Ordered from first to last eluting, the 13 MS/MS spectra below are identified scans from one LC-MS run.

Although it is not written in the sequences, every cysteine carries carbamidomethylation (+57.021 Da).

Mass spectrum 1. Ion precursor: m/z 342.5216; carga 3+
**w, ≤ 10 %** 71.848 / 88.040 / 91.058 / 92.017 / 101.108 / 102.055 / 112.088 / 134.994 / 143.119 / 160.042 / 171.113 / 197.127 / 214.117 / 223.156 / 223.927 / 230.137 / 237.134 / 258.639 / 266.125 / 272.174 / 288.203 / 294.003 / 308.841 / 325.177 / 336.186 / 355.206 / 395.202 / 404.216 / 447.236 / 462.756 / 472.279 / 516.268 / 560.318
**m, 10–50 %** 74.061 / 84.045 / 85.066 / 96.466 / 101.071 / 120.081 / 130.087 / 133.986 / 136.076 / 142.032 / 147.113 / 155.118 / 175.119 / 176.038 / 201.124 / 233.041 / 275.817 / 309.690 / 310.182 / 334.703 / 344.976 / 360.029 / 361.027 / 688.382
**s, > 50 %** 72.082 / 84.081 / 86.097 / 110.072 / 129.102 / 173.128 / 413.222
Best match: TVHQLHYK
P(correct): 0.99
Calculated monoisotopic mass: 1024.5454 Da
Source protein: Tyrosine phosphatase (WBGene00091146, A0A8R1Y4B6)
Annotation: 173.128 a2, 413.222 y6++, 86.097 Imm-L/I, 72.082 Imm-V, 110.072 Imm-H, 129.102 y1-H2O, 84.081 Imm-K-NH3, 147.113 y1, 74.061 y1++, 136.076 Imm-Y, 130.087 y1-NH3, 84.045 Imm-Q-NH3, 310.182 y2, 275.817 y6+++, 101.071 Imm-Q, 201.124 b2, 688.382 y5, 101.108 Imm-K, 308.841 y7+++, 560.318 y4, 462.756 y7++, 516.268 HQLH internal, 447.236 y3, 266.125 HQ internal, 237.134 VH internal

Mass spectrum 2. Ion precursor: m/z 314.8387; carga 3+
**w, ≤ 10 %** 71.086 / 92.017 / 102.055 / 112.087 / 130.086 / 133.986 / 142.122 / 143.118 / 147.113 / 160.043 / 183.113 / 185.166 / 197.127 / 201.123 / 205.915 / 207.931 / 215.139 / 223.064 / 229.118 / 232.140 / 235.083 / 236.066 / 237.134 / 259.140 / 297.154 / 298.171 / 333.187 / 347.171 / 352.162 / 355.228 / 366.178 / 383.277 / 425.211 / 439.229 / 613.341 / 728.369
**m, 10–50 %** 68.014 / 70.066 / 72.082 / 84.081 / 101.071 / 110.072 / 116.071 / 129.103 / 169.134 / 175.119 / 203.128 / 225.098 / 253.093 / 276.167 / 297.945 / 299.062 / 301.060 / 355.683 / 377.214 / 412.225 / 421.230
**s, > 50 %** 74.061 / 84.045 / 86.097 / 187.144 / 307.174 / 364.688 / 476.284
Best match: TIDHVTTR
P(correct): 0.99
Calculated monoisotopic mass: 941.4930 Da
Source protein: Very long-chain specific acyl-CoA dehydrogenase, mitochondrial (WBGene00097366, A0A2A6CW73)
Annotation: 74.061 a1, 364.688 y6++, 187.144 a2, 86.097 Imm-L/I, 307.174 y5++, 476.284 y4, 377.214 y3, 253.093 DH internal, 72.082 Imm-V, 421.230 y7++, 110.072 Imm-H, 355.683 y6-H2O++, 175.119 y1, 412.225 y7-H2O++, 225.098 DH-CO internal, 276.167 y2, 613.341 y5, 728.369 y6, 201.123 VT internal, 366.178 IDH internal, 112.087 Imm-R-NH3, 215.139 b2, 352.162 DHV internal, 183.113 VT-H2O internal, 229.118 ID internal, 237.134 HV internal, 298.171 y5-H2O++, 197.127 b2-H2O, 439.229 HVTT internal, 259.140 y2-NH3

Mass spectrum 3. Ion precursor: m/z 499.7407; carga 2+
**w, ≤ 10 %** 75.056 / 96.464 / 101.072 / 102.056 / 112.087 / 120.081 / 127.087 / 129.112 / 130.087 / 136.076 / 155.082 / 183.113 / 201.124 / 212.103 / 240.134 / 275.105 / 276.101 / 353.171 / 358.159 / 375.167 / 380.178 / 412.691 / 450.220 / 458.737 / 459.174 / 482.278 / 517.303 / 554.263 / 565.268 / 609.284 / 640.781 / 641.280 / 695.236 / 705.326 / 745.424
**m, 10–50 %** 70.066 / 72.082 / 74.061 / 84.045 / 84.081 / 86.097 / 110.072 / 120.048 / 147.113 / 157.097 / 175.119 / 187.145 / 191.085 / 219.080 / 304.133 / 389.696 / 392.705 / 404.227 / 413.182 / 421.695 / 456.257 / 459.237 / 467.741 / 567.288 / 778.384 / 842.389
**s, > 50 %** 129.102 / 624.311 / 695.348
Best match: GVM[Oxidation]AGYTQR
P(correct): 0.99
Calculated monoisotopic mass: 997.4651 Da
Source protein: Carboxypeptidase (WBGene00090070, A0A2A6BFV7)
Annotation: 129.102 a2, 695.348 y6, 624.311 y5, 304.133 b3, 389.696 y7-CH4SO++, 421.695 y7++, 157.097 b2, 842.389 y7, 467.741 parent-CH4SO++, 72.082 Imm-V, 219.080 M[Oxidation]A internal, 175.119 y1, 778.384 y7-CH4SO, 404.227 y3, 567.288 y4, 191.085 M[Oxidation]A-CO internal, 413.182 y7-NH3++, 74.061 Imm-T, 84.045 Imm-Q-NH3, 240.134 b3-CH4SO, 136.076 Imm-Y, 101.072 Imm-Q, 112.087 Imm-R-NH3, 375.167 b4, 276.101 M[Oxidation]AG internal, 412.691 y7-H2O++

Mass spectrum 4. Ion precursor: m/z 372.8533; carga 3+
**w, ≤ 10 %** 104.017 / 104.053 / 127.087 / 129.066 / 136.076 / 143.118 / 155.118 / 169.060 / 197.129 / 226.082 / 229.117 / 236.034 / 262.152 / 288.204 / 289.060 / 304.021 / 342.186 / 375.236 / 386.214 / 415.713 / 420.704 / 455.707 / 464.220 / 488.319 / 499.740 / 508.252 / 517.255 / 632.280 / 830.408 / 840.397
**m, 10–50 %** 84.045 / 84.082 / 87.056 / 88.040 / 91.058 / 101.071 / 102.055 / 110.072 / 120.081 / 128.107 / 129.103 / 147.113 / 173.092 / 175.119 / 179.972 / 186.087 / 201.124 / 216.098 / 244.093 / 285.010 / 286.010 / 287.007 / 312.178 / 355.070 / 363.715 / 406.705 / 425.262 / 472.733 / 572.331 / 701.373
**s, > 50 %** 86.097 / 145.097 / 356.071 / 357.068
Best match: TANEEFIHR
P(correct): 0.99
Calculated monoisotopic mass: 1115.5360 Da
Source protein: MPN domain-containing protein (WBGene00114958, A0A8R1UFC7)
Annotation: 145.097 a2, 86.097 Imm-L/I, 175.119 y1, 312.178 y2, 173.092 b2, 120.081 Imm-F, 84.045 Imm-E-H2O, 572.331 y4, 701.373 y5, 102.055 Imm-E, 472.733 y7++, 425.262 y3, 406.705 y6-H2O++, 244.093 NE internal, 216.098 NE-CO internal, 87.056 Imm-N, 110.072 Imm-H, 186.087 AN internal, 508.252 y8++, 464.220 y7-NH3++, 415.713 y6++, 226.082 NE-H2O internal, 499.740 y8-NH3++, 342.186 y5-H2O++

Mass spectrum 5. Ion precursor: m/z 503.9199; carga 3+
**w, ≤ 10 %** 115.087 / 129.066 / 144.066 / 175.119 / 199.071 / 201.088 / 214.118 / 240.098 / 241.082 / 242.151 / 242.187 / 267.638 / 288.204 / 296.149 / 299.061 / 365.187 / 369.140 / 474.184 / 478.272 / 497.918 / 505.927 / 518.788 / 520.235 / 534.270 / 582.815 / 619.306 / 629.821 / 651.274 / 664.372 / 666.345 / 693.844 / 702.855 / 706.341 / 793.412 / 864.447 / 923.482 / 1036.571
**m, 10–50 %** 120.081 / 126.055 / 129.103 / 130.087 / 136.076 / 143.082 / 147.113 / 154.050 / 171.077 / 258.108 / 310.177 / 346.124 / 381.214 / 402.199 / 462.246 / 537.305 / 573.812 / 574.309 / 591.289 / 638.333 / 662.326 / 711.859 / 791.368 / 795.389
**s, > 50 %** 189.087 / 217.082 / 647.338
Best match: SEEQLKEEGVAYK
P(correct): 0.99
Calculated monoisotopic mass: 1508.7359 Da
Source protein: Dihydrolipoyl dehydrogenase (WBGene00283307, A0A2A6BYH8)
Annotation: 189.087 a2, 217.082 b2, 647.338 y11++, 638.333 y11-H2O++, 129.103 y1-H2O, 147.113 y1, 136.076 Imm-Y, 574.309 y10-NH3++, 795.389 y7, 381.214 y3, 310.177 y2, 711.859 y12++, 573.812 y10-H2O++, 258.108 EQ internal, 462.246 y8++, 130.087 y1-NH3, 537.305 y5, 346.124 b3, 518.788 y9++, 666.345 y6, 240.098 EQ-H2O internal, 702.855 y12-H2O++, 582.815 y10++, 923.482 y8, 199.071 b2-H2O, 1036.571 y9, 242.151 QL internal, 242.187 LK internal, 497.918 parent-H2O+++, 474.184 b4
Further peaks fit a co-eluting peptide: AAAESVLAM[Oxidation]K (2+, m/z 503.77): 143.082 b2, 214.118 b3, 365.187 y3, 478.272 y4, 664.372 y6, 793.412 y7, 864.447 y8

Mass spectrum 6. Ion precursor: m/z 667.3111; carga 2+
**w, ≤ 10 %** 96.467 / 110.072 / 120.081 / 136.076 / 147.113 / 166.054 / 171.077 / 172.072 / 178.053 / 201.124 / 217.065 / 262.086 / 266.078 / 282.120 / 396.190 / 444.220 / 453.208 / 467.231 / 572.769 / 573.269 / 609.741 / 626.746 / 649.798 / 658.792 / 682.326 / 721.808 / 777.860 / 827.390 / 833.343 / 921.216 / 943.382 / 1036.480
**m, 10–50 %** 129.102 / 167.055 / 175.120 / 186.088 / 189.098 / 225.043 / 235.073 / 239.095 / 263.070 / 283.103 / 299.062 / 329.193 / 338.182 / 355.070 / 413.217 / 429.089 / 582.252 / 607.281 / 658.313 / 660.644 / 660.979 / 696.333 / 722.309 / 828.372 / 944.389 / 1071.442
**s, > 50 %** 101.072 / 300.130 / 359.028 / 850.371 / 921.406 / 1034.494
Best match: NGQLAQDYDGPR
P(correct): 0.99
Calculated monoisotopic mass: 1332.6058 Da
Source protein: Protein disulfide-isomerase (WBGene00099214, A0A454XVR7)
Annotation: 921.406 y8, 300.130 b3, 1034.494 y9, 850.371 y7, 101.072 Imm-Q, 329.193 y3, 283.103 b3-NH3, 722.309 y6, 175.120 y1, 413.217 b4, 186.088 GQ internal, 607.281 y5, 658.313 parent-H2O++, 172.072 b2, 136.076 Imm-Y, 444.220 y4, 658.792 parent-NH3++, 467.231 b5-NH3, 833.343 y7-NH3, 573.269 y10-NH3++, 282.120 b3-H2O, 572.769 y10-H2O++, 396.190 b4-NH3

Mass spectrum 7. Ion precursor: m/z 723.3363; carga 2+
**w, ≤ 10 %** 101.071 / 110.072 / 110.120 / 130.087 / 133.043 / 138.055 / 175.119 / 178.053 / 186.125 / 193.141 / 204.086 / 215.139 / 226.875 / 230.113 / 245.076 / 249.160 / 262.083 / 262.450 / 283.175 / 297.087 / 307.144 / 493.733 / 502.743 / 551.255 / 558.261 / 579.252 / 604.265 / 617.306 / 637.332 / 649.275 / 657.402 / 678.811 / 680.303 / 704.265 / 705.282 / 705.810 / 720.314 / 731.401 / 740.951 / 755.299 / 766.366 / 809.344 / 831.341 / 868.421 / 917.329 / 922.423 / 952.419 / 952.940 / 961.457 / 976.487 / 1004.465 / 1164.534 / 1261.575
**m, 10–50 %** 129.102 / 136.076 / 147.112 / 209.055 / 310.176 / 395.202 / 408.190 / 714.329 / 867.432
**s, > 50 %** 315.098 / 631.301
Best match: [Gln->pyro-Glu]-QTTQHTEIEGYR
P(correct): 0.99
Calculated monoisotopic mass: 1444.6583 Da
Source protein: Cytochrome P450 (WBGene00096193, A0A2A6CME8)
Annotation: 714.329 parent-H2O++, 867.432 y7, 395.202 y3, 136.076 Imm-Y, 175.119 y1, 1004.465 y8, 502.743 y8++, 766.366 y6, 551.255 a5, 579.252 b5, 110.072 Imm-H, 101.071 Imm-Q, 637.332 y5, 922.423 b8, 493.733 y8-H2O++, 617.306 y10++, 558.261 y9-NH3++, 809.344 b7, 680.303 b6

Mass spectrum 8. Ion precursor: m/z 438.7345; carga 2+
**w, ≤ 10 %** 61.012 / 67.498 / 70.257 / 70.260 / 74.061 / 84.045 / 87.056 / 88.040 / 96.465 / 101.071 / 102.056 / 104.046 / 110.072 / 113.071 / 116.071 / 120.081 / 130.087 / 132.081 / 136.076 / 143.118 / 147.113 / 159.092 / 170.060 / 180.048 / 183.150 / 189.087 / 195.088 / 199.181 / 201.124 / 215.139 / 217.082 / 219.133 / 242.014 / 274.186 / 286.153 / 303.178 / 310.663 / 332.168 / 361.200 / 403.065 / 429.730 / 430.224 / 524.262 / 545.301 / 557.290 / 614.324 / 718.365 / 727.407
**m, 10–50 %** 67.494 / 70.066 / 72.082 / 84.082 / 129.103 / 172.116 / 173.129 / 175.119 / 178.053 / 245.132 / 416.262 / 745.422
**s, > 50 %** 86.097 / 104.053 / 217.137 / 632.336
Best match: MLSELQR
P(correct): 0.99
Calculated monoisotopic mass: 875.4535 Da
Annotation: 217.137 a2, 632.336 y5, 86.097 Imm-L/I, 104.053 Imm-M, 245.132 b2, 745.422 y6, 175.119 y1, 173.129 LS-CO internal, 416.262 y3, 545.301 y4, 303.178 y2, 102.056 Imm-E, 217.082 SE internal, 201.124 LS internal, 84.045 Imm-E-H2O, 727.407 y6-H2O, 429.730 parent-H2O++, 614.324 y5-H2O, 430.224 parent-NH3++, 101.071 Imm-Q, 189.087 SE-CO internal, 286.153 y2-NH3, 332.168 b3

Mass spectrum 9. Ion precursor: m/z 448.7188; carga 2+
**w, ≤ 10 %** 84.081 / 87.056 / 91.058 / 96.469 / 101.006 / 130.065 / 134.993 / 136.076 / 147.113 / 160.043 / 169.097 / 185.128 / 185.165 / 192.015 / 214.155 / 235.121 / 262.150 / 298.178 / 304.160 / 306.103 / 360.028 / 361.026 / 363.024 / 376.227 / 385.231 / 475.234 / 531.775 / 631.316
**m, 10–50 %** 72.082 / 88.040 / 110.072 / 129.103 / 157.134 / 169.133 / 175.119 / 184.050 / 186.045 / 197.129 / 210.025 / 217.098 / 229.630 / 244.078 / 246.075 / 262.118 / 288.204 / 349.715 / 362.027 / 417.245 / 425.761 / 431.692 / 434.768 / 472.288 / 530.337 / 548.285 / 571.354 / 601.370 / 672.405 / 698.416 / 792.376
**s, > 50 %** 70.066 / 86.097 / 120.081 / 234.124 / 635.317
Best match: NFSMEIR
P(correct): 0.98
Calculated monoisotopic mass: 895.4222 Da
Source protein: Myo-1 (WBGene00117765, A0A2A6B5H4)
Annotation: 86.097 Imm-L/I, 234.124 a2, 635.317 y5, 120.081 Imm-F, 417.245 y3, 175.119 y1, 548.285 y4, 288.204 y2, 262.118 b2, 87.056 a1

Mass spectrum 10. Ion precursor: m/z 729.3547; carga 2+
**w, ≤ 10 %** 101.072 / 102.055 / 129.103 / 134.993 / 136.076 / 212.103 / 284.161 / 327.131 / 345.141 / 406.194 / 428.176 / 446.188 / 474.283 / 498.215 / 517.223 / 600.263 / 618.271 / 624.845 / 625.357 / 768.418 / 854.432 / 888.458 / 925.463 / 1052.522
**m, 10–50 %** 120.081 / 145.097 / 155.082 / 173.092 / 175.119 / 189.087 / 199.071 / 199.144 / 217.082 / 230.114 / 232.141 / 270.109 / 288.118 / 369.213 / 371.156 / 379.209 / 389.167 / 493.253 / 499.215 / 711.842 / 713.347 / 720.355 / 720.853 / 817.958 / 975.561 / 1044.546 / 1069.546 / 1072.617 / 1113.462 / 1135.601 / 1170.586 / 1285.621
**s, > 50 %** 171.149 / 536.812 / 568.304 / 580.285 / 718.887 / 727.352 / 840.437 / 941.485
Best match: ATDTQTLFSNFGR
P(correct): 0.99
Calculated monoisotopic mass: 1456.6947 Da
Source protein: Uncharacterized protein (WBGene00281833, A0A2A6BGX4)
Annotation: 727.352 y6, 941.485 y8, 840.437 y7, 580.285 y5, 173.092 b2, 1069.546 y9, 389.167 b4, 217.082 TD internal, 270.109 b3-H2O, 232.141 y2, 175.119 y1, 371.156 b4-H2O, 145.097 a2, 120.081 Imm-F, 288.118 b3, 1285.621 y11, 493.253 y4, 155.082 b2-H2O, 230.114 TQ internal, 189.087 TD-CO internal, 379.209 y3, 199.071 TD-H2O internal, 499.215 b5-H2O, 1170.586 y10, 713.347 b7-H2O, 720.853 parent-H2O++ isotope, 720.355 parent-H2O++, 345.141 DTQ internal, 618.271 b6, 1052.522 y9-NH3, 327.131 DTQ-H2O internal, 600.263 b6-H2O, 446.188 TDTQ internal, 517.223 b5, 212.103 TQ-H2O internal, 101.072 Imm-Q

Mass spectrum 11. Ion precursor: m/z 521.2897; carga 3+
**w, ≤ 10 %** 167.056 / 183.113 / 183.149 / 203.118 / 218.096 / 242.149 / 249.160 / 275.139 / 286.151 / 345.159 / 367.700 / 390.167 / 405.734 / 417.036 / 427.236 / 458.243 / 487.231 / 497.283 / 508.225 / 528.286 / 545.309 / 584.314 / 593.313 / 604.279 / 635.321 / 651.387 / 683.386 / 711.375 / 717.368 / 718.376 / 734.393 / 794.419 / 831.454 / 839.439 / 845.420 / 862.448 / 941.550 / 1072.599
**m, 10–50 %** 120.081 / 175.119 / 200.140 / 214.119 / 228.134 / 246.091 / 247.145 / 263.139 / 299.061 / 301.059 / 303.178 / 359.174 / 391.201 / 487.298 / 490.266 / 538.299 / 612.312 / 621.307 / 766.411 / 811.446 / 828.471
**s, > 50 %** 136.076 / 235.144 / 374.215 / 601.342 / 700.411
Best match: VYINMLQVNLAQR
P(correct): 0.99
Calculated monoisotopic mass: 1560.8446 Da
Annotation: 601.342 y5, 700.411 y6, 374.215 y3, 235.144 a2, 136.076 Imm-Y, 828.471 y7, 487.298 y4, 263.139 b2, 621.307 b5, 228.134 IN internal, 175.119 y1, 359.174 INM internal, 490.266 b4, 811.446 y7-NH3, 303.178 y2, 200.140 IN-CO internal, 391.201 YIN internal, 246.091 NM internal, 214.119 VN internal, 604.279 b5-NH3, 242.149 LQ internal, 584.314 y5-NH3, 941.550 y8, 683.386 y6-NH3, 862.448 b7, 734.393 b6, 218.096 NM-CO internal, 528.286 y9-NH3++, 845.420 b7-NH3, 717.368 b6-NH3, 593.313 a5, 1072.599 y9, 487.231 NMLQ internal, 286.151 y2-NH3

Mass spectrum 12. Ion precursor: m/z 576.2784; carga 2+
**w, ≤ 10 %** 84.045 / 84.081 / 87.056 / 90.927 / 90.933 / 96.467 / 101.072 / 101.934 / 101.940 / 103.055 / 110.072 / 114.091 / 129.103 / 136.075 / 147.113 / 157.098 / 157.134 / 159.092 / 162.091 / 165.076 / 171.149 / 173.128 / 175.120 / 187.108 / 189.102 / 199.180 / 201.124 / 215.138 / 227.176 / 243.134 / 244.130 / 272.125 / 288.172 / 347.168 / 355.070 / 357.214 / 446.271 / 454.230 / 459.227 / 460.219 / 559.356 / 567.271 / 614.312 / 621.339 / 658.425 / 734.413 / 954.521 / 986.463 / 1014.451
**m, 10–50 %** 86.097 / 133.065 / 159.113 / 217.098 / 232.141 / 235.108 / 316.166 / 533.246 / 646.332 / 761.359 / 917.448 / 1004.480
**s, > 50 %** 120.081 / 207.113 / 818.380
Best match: FSVGDLWDGR
P(correct): 0.99
Calculated monoisotopic mass: 1150.5407 Da
Source protein: Helicase (WBGene00104976, A0A2A6BB78)
Annotation: 120.081 Imm-F, 818.380 y7, 207.113 a2, 235.108 b2, 917.448 y8, 86.097 Imm-L/I, 232.141 y2, 533.246 y4, 646.332 y5, 1004.480 y9, 217.098 b2-H2O, 761.359 y6, 316.166 b3-H2O, 159.113 SV-CO internal, 347.168 y3, 187.108 SV internal, 272.125 VGD internal, 459.227 y8++, 129.103 VG-CO internal, 175.120 y1, 157.098 VG internal, 159.092 Imm-W, 986.463 y9-H2O, 567.271 parent-H2O++, 244.130 SVG internal

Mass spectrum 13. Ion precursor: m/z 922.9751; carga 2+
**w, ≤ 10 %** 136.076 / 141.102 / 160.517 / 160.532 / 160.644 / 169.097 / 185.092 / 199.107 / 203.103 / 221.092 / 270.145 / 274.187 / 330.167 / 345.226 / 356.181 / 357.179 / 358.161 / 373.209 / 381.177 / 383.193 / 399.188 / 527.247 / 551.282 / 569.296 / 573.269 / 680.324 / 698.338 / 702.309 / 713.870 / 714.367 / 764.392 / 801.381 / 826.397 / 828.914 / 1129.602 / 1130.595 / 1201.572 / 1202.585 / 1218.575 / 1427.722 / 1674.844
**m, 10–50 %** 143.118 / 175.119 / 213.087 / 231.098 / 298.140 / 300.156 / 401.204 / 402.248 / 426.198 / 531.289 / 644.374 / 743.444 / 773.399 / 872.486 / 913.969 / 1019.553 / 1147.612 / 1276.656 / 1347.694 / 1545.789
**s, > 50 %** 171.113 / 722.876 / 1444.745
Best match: AVETPAEQFEVLEGAVR
P(correct): 0.99
Calculated monoisotopic mass: 1843.9316 Da
Source protein: Acetyl-CoA carboxylase (WBGene00095227, A0A2A6CU41)
Annotation: 1444.745 y13, 722.876 y13++, 171.113 b2, 143.118 a2, 300.156 b3, 1019.553 y9, 773.399 y14++, 401.204 b4, 1147.612 y10, 644.374 y6, 402.248 y4, 872.486 y8, 1276.656 y11, 531.289 y5, 231.098 ET internal, 743.444 y7, 213.087 ET-H2O internal, 298.140 PAE internal, 1347.694 y12, 175.119 y1, 426.198 PAEQ internal, 913.969 parent-H2O++, 1545.789 y14, 169.097 PA internal, 203.103 ET-CO internal, 274.187 y2, 383.193 b4-H2O, 714.367 y13-NH3++, 399.188 ETPA internal, 1674.844 y15, 713.870 y13-H2O++, 698.338 b7, 270.145 TPA internal, 573.269 PAEQF internal, 330.167 VET internal, 373.209 a4, 1130.595 y10-NH3, 141.102 PA-CO internal, 826.397 b8, 702.309 PAEQFE internal, 569.296 b6, 764.392 y14-H2O++, 828.914 y15-H2O++, 680.324 b7-H2O, 357.179 EGAV internal, 345.226 y3, 199.107 TP internal, 1129.602 y10-H2O, 1202.585 b11 isotope, 551.282 b6-H2O, 1427.722 y13-NH3, 1201.572 b11

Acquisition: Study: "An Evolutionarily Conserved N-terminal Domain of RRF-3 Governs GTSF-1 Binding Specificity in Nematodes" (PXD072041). Species in the dataset: Caenorhabditis briggsae and Pristionchus pacificus. Gravid adult lysate immunoprecipitation; short SDS-PAGE run, in-gel trypsin digestion, StageTip desalting; nano-LC C18 94 min gradient on Q Exactive Plus, top 10 data-dependent acquisition, label-free quantification with MaxQuant. Conditions of this sample: material: whole animals (gravid adults); genotype: wild type; treatment: IgG control (rabbit IgG); time: adult; extract: immunoprecipitation. Protease: trypsin. Instrument used: Q Exactive Plus. Fragmentation used: HCD.